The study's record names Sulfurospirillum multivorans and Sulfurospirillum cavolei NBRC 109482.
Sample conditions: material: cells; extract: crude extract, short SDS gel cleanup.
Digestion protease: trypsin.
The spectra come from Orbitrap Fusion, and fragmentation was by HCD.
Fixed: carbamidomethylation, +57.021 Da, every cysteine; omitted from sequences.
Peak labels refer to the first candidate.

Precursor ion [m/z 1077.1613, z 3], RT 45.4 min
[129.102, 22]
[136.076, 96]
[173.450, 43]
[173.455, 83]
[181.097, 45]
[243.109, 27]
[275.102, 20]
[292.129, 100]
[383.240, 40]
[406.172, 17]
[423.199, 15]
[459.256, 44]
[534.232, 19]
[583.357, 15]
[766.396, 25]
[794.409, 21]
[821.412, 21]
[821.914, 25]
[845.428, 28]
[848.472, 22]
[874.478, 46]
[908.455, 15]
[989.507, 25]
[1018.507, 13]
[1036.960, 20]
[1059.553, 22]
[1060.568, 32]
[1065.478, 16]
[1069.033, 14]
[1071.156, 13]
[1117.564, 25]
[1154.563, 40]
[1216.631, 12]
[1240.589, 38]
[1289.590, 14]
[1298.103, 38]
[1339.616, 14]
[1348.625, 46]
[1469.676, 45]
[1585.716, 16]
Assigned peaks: nothing assigned
Sequence: no peptide assigned